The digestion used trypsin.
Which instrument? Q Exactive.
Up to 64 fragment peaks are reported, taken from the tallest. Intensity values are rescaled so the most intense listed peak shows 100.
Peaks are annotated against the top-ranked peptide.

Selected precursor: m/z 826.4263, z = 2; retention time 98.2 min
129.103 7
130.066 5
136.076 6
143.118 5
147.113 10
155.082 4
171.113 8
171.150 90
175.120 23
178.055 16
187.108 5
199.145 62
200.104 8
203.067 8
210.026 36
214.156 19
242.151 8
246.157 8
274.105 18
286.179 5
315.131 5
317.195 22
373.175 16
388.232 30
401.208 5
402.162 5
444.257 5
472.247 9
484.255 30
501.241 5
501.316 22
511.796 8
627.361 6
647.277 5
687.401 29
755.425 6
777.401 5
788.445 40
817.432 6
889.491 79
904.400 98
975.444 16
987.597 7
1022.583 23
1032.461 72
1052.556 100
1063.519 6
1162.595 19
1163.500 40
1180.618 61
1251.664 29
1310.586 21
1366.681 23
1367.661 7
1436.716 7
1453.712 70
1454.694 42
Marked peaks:
ion	m/z
y1	175.120
y2	246.157
y3	317.195
y4	388.232
y5	501.316
y6	687.401
y7	788.445
y8	889.491
y9	1052.556
y10	1180.618
y11	1251.664
y12	1366.681
y13	1453.712
b2	199.145
b3	286.179
b4	401.208
b5	472.247
a2	171.150
parent-H2O++	817.432
internal-VS	187.108
internal-AQ	200.104
internal-SD	203.067
internal-SDA	274.105
internal-DAQ	315.131
internal-VSDA	373.175
internal-SDAQ	402.162
immonium Y	136.076
Top hit: VVSDAQYTTWLAAAR
Estimated probability: 0.99
Modifications: none
Precursor mass error: +0.9 ppm
Intensity explained: 59%
Cleavages seen: 13 of 14
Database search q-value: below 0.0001
Stretches of unproven order: none
Probable co-eluting peptide: GLATFMGAPYC[Carbamidomethyl]PPDR, 2+, precursor 826.88. Ions: b2 171.113, b3 242.151, y4 484.255, y7 904.400, y8 975.444, y9 1032.461, y10 1163.500